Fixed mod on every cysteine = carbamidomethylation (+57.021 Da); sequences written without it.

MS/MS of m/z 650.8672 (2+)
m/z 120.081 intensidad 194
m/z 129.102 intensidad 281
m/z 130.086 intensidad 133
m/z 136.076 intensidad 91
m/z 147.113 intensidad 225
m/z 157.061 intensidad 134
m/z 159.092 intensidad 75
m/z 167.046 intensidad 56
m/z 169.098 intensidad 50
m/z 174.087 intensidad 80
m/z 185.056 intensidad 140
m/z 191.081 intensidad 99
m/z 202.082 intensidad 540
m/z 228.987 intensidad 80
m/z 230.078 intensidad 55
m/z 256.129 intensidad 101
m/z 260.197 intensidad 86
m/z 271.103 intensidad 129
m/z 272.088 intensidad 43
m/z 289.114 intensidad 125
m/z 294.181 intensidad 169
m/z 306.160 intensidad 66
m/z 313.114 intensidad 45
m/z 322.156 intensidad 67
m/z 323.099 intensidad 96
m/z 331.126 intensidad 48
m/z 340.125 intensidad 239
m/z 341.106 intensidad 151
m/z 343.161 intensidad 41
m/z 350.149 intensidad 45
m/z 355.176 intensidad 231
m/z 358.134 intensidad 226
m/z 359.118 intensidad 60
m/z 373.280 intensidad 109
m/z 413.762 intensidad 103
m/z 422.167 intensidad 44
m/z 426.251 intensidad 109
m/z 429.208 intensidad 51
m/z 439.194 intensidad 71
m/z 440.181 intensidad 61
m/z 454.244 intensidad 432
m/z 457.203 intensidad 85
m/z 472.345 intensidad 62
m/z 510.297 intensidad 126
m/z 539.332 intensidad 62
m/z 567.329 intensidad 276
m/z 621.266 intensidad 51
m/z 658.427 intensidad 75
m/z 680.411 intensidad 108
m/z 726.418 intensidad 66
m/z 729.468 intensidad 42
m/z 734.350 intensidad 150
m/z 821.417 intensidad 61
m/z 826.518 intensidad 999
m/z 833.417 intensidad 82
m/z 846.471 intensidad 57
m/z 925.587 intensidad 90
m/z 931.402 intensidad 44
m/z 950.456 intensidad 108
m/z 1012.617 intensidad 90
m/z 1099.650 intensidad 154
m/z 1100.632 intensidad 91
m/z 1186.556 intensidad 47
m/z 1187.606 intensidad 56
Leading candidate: SNSSVPAWVILK
Probability correct: 99%
Other contenders: none
Mods: none; Molecular formula: C60H97N15O17; Calculated monoisotopic mass: 1299.7187 Da; Precursor error: +0.9 ppm; Bonds covered: 10 of 11; Order not shown by the fragments: S1-N2
Peak annotations:
129.10	y1-H2O
130.09	y1-NH3
147.11	y1
159.09	imm. W
169.10	int PA
174.09	a2
185.06	b2-NH3
202.08	b2
260.20	y2
271.10	b3-H2O
272.09	b3-NH3
289.11	b3
355.18	int PAW
358.13	b4-H2O
359.12	b4-NH3
373.28	y3
413.76	y7 2+
454.24	int VPAW
457.20	b5-H2O
472.35	y4
567.33	int PAWVI
658.43	y5
680.41	int PAWVIL
729.47	y6
826.52	y7
925.59	y8
1012.62	y9
1099.65	y10

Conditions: Conditions of this sample: organism: Metallosphaera javensis and Candidatus Micrarchaeota ARM-1; material: whole cells; treatment: co-culture with symbiont ARM-1. The protease used was trypsin. MS/MS on Orbitrap Exploris 480, fragmentation by HCD.